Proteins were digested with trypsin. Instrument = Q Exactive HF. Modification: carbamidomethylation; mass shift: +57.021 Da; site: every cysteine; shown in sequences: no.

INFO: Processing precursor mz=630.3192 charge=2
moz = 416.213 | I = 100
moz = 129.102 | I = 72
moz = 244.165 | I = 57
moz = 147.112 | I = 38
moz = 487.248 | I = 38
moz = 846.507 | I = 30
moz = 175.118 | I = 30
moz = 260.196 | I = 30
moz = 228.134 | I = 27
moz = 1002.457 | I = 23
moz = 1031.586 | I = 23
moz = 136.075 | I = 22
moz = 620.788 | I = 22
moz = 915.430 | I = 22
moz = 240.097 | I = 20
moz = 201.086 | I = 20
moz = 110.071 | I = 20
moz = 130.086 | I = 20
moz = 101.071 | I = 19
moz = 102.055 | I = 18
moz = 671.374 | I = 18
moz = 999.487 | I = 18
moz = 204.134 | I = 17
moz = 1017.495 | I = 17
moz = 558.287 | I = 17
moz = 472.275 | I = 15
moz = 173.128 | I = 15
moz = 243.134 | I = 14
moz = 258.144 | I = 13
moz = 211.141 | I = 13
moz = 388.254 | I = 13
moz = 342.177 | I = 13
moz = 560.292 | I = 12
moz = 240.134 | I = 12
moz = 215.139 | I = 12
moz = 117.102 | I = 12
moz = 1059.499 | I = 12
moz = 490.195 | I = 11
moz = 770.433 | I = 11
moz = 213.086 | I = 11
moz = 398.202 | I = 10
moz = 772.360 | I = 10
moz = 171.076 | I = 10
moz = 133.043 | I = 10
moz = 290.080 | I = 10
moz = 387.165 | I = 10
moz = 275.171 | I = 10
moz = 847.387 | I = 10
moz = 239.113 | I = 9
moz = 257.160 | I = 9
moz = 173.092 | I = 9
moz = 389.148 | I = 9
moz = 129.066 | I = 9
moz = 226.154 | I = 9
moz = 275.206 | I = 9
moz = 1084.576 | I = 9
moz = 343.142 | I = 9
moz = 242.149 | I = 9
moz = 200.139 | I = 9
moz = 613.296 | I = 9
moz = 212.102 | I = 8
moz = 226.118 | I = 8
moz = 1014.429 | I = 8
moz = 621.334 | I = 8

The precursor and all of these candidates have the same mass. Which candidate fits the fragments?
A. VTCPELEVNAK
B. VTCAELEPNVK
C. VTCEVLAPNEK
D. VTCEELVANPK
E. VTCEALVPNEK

Choose C, VTCEVLAPNEK.

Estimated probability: 0.99
Ion assignments:
mz,ion
129.10,y1-H2O
147.11,y1
487.25,y4
130.09,y1-NH3
102.06,imm E
671.37,y6
558.29,y5
173.13,a2
258.14,y2-H2O
1059.50,y9
490.20,b4
770.43,y7
133.04,imm C(cam)
343.14,b3-H2O